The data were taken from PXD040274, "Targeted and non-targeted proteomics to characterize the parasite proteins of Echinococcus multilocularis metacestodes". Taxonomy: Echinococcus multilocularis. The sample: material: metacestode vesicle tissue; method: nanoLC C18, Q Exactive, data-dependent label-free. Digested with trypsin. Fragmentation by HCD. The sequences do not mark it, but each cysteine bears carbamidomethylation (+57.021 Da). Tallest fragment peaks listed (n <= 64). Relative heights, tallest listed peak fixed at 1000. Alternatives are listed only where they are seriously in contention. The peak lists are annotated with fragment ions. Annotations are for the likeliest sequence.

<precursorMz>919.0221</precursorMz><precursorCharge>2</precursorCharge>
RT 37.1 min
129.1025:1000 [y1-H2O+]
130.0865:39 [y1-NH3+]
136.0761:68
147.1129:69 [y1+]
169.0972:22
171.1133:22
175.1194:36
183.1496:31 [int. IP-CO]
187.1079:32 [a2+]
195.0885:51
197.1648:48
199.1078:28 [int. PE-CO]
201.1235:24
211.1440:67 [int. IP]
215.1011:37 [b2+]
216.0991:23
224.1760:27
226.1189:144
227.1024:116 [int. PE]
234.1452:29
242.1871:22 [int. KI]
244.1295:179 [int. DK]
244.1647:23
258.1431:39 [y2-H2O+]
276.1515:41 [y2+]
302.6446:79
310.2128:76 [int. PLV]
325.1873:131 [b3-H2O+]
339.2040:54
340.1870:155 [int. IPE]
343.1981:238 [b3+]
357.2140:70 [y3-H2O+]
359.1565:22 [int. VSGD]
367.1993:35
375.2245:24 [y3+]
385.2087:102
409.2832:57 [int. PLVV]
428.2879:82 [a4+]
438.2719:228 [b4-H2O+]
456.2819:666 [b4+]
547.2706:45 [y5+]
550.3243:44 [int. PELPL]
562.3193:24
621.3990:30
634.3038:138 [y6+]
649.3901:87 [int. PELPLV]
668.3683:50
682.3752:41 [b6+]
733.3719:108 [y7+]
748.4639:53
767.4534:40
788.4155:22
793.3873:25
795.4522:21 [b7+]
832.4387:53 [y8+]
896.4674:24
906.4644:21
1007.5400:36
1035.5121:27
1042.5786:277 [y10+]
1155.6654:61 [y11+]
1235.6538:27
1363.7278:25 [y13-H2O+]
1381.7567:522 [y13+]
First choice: VDKIPELPLVVSGDVEK 0.99
Precursor error: +2.8 ppm
Cleavages seen: 12 of 16